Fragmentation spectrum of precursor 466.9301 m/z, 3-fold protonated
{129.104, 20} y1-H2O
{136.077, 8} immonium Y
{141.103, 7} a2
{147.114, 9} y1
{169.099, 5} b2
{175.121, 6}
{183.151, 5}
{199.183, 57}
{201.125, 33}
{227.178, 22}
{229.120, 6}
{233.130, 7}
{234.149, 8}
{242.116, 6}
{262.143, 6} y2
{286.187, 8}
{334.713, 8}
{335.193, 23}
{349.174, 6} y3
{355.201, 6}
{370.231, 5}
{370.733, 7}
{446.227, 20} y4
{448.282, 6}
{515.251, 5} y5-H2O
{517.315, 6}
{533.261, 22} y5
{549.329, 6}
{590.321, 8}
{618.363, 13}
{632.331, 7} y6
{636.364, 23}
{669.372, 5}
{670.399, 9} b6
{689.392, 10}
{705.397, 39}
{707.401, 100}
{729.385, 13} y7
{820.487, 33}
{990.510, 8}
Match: APLKPYPVSPSDK 0.99
Modified residues: none
Calculated mass: 1397.7555 Da
Cleavages seen: 8 of 12
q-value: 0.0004
From protein: Isoleucine--tRNA ligase, cytoplasmic (IARS1, P41252)
Species: Homo sapiens
Neutral mass: 1397.768 Da
Order not shown by the fragments: A1-P2, L3-Y6
Probable second peptide in the scan: ILASTITSK [z=2] - 227.178 -> b2, 234.149 -> y2, 335.193 -> y3, 448.282 -> y4, 549.329 -> y5, 636.364 -> y6, 707.401 -> y7, 820.487 -> y8

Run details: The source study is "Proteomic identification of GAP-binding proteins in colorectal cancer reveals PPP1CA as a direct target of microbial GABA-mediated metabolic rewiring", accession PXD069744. Biological source: Homo sapiens. Peptides were produced with trypsin as the protease. Mass spectrometer: Orbitrap Fusion Lumos. Fragmentation method: HCD.